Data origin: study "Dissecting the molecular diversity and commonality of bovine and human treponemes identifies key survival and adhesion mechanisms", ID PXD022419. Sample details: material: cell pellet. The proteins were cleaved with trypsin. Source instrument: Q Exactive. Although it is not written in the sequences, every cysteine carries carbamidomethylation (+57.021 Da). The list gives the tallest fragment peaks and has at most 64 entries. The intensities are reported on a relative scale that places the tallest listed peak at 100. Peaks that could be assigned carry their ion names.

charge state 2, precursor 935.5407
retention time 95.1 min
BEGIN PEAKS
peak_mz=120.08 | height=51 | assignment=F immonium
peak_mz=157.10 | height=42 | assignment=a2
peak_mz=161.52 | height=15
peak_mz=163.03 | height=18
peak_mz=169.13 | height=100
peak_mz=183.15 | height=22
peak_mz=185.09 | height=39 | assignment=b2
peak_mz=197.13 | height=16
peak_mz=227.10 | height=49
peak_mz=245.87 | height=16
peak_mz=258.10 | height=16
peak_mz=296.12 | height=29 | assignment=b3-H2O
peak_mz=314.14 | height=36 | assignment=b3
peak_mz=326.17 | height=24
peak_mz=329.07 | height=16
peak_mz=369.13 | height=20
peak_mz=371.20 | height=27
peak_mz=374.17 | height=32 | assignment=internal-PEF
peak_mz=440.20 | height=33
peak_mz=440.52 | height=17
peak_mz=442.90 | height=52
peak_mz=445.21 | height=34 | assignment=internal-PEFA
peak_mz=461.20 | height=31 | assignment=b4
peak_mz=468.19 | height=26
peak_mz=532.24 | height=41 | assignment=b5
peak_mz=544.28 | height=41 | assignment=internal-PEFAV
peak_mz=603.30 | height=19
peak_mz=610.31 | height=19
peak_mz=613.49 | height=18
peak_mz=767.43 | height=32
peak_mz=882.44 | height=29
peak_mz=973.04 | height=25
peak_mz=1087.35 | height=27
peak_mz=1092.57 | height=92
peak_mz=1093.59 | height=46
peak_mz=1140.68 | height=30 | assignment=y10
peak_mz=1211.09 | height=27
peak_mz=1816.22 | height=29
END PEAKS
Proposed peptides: {"SPEFAVVLGLLLEQVQK": "90%"}
Precursor mass error: +3.0 ppm
Share of listed intensity explained: 33%
Protein match: Cell division protein FtsA (ftsA, A0A0B7GTF3)
Order taken from the database: S1-P2, L8-K17